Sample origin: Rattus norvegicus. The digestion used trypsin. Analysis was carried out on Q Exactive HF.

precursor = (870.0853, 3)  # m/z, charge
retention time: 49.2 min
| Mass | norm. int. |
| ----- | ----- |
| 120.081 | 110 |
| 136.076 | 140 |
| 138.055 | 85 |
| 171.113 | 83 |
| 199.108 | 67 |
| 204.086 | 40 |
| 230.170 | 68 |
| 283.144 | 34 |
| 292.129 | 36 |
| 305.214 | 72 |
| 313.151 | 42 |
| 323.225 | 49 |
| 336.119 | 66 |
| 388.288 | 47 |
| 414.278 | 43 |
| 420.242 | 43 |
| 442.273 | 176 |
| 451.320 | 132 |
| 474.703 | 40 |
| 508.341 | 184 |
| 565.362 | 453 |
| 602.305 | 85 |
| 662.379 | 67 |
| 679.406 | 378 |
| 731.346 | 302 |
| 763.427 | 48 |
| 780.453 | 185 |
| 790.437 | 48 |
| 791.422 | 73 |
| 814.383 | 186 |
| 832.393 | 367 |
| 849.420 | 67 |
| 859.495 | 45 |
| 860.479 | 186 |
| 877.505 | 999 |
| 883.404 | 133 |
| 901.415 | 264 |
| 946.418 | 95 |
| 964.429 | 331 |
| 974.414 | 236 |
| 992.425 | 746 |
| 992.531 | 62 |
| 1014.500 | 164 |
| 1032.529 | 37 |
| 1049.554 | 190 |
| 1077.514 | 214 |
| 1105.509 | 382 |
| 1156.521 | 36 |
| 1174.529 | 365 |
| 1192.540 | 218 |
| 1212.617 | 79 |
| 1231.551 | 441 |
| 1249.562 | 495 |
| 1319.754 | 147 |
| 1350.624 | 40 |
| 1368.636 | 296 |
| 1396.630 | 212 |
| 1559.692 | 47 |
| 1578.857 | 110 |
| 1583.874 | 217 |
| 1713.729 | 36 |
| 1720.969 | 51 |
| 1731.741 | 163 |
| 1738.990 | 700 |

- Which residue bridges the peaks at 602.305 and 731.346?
  Between the peaks lies a gap of 129.041, matching glutamate (E), for which the residue mass is 129.043.

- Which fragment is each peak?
  immonium F (120.081), immonium Y (136.076), PT-CO internal (171.113), PT internal (199.108), SGF internal (292.129), cleaved tag (305.214), PTN internal (313.151), YGD internal (336.119), a1 (414.278), b1 (442.273), y1 (451.320), y2 (508.341), y3 (565.362), b2 (602.305), y4-NH3 (662.379), y4 (679.406), b3 (731.346), y5-NH3 (763.427), y5 (780.453), b4-H2O (814.383), b4 (832.393), y6-H2O (859.495), y6-NH3 (860.479), y6 (877.505), a5 (964.429), b5-H2O (974.414), b5 (992.425), y7 (992.531), y8-NH3 (1032.529), y8 (1049.554), a6 (1077.514), b6 (1105.509), b7-H2O (1174.529), b7 (1192.540), y9 (1212.617), b8-H2O (1231.551), b8 (1249.562), a9 (1368.636), b9 (1396.630), b10 (1559.692), b12-H2O (1713.729), b12 (1731.741)

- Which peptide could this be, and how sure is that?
  [TMTpro]-HC[Carbamidomethyl]ETC[Carbamidomethyl]ISGFYGDPTNGGK[TMTpro]
Match probability: 0.99

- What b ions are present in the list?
  b1, b2, b3, b4, b5, b6, b7, b8, b9, b10 and b12.

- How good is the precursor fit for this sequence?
  Compared with the calculated m/z (870.0854), the error amounts to -0.1 ppm.